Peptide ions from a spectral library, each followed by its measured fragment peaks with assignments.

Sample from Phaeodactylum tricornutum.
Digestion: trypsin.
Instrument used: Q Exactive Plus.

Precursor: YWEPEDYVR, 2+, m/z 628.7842
1. 101.071	0.19
2. 102.055	0.24 immonium E
3. 110.071	0.22
4. 120.081	0.67
5. 129.102	0.54
6. 130.065	0.20
7. 130.086	0.12
8. 132.080	0.14
9. 133.060	0.11
10. 136.075	0.96 immonium Y
11. 143.117	0.50
12. 147.112	0.18
13. 159.091	0.24 immonium W
14. 171.112	0.42
15. 173.128	0.10
16. 175.118	0.54 y1
17. 187.086	0.13
18. 191.081	0.70
19. 199.179	0.15
20. 201.123	0.15
21. 227.174	0.19
22. 244.090	0.20
23. 244.164	0.10
24. 286.138	0.11
25. 322.154	0.48 a2
26. 350.149	0.27 b2
27. 397.281	0.17
28. 437.249	0.16 y3
29. 496.228	0.21
30. 552.276	0.12 y4
31. 595.298	0.20
32. 696.347	0.42
33. 778.370	1.00 y6
34. 843.414	0.43
35. 889.403	0.11 y7-H2O
36. 895.437	0.15
37. 907.411	0.45 y7
38. 954.453	0.14
39. 971.469	0.13
40. 1086.495	0.19
Chance of being right: 99%

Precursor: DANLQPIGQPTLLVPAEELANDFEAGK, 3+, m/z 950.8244
1. 200.139	0.09 internal-NL-CO
2. 204.133	0.11 y2
3. 211.142	0.08 internal-PI
4. 228.133	0.10 internal-NL
5. 275.170	0.19 y3
6. 294.181	0.08
7. 298.139	0.19 internal-PAE
8. 299.171	0.10 internal-ANL
9. 301.113	0.56 b3
10. 386.202	0.20 y4-H2O
11. 396.224	0.30 internal-QPIG
12. 414.196	0.39 b4
13. 425.276	0.12 internal-PTLL
14. 427.181	0.20 internal-PAEE
15. 524.341	0.10 internal-PTLLV
16. 525.229	0.17 b5-NH3
17. 540.265	0.10 internal-PAEEL
18. 542.256	0.18 b5
19. 551.279	0.09 y5
20. 576.312	0.10
21. 666.307	0.09 y6
22. 689.393	0.10
23. 695.820	0.14 y13²⁺
24. 696.325	0.17 y13²⁺ isotope
25. 707.405	0.13
26. 780.350	0.20 y7
27. 820.490	0.21
28. 840.366	0.11
29. 851.387	0.30 y8
30. 919.560	0.14
31. 920.432	0.08
32. 937.468	0.15 b9
33. 964.473	0.16 y9
34. 1093.516	0.11 y10
35. 1116.489	0.09
36. 1222.554	0.13 y11
37. 1293.600	0.10 y12
38. 1373.619	0.10 y13-NH3
39. 1390.646	1.00 y13
40. 1489.730	0.11 y14
Chance of being right: 99%

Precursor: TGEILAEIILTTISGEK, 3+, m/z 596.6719
1. 129.101	0.28 y1-H2O
2. 138.297	0.18
3. 138.614	0.16
4. 147.112	0.21 y1
5. 150.450	0.16
6. 162.127	0.70
7. 175.118	0.18
8. 190.240	0.18
9. 215.138	0.29 internal-LT
10. 227.173	0.19 internal-IL
11. 237.800	0.25
12. 288.116	0.28 b3
13. 420.206	0.75 y4
14. 501.941	0.19
15. 533.283	0.28 y5
16. 578.324	0.23
17. 634.341	0.31 y6
18. 714.363	0.22 b7
19. 731.784	0.22
20. 735.383	0.85 y7
21. 774.447	0.34
22. 827.442	0.33 b8
23. 848.463	1.00 y8
24. 961.565	0.20 y9
25. 1161.537	0.22
26. 1173.541	0.25
27. 1267.405	0.21
Chance of being right: 99%

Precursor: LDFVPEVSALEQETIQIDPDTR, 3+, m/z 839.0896
1. 175.118	0.22 y1
2. 185.164	0.04
3. 187.143	0.05 internal-TI-CO
4. 197.127	0.08 internal-VP
5. 199.108	0.05 internal-PE-CO
6. 201.122	0.07 a2
7. 213.086	0.06 internal-DP
8. 215.139	0.07 internal-TI
9. 219.148	0.13
10. 227.101	0.25 internal-PE
11. 228.133	0.06
12. 229.117	0.29 b2
13. 276.165	0.88 y2
14. 326.169	0.14 internal-VPE
15. 343.199	0.04 internal-TIQ
16. 367.160	0.05
17. 371.193	0.04 internal-LEQ
18. 376.185	0.50 b3
19. 413.198	0.05 internal-PEVS
20. 447.257	0.08 a4
21. 471.222	0.06 y4-NH3
22. 475.250	0.04 b4
23. 484.240	0.08 internal-PEVSA
24. 488.245	1.00 y4
25. 569.324	0.04
26. 597.316	0.04
27. 603.272	0.18 y5
28. 716.353	0.16 y6
29. 726.364	0.05
30. 827.388	0.05 y7-NH3
31. 844.412	0.37 y7
32. 854.418	0.05
33. 957.492	0.13 y8
34. 1058.549	0.18 y9
35. 1059.539	0.05
36. 1084.520	0.06
37. 1187.575	0.06 y10
38. 1315.622	0.05
39. 1445.691	0.05
40. 1557.766	0.07 y13
Chance of being right: 99%